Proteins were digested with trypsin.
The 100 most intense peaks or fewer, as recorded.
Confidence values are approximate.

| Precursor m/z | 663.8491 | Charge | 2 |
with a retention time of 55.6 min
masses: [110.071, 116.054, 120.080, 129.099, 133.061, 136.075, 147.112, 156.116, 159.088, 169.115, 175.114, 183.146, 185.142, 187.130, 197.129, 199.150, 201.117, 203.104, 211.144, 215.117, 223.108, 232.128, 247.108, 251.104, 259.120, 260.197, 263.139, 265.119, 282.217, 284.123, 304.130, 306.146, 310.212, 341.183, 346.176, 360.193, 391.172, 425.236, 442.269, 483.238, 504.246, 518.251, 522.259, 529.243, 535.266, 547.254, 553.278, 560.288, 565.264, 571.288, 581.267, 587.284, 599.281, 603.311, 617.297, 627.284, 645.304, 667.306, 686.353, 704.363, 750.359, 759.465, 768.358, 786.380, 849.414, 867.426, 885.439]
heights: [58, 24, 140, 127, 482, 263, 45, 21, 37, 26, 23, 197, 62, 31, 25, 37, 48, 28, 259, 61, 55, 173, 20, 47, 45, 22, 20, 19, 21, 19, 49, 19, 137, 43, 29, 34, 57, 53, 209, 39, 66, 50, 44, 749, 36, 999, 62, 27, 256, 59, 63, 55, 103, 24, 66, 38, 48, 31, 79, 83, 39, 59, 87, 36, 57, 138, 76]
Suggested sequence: YSGTLYTVPLVN
Confidence: 99%
Calculated mass: 1325.6867 Da; Explained intensity: 29%; Measured neutral mass: 1325.684 Da; Specificity: one end was not made by the enzyme
Labelled peaks: y1 = 133.061 | Y immonium = 136.075 | a2 = 223.108 | y2 = 232.128 | b2 = 251.104 | int(VPL) = 310.212 | y4-NH3 = 425.236 | y4 = 442.269 | b5-H2O = 504.246 | b5 = 522.259 | b6-H2O = 667.306 | b7-H2O = 768.358 | b7 = 786.380 | b8-H2O = 867.426 | b8 = 885.439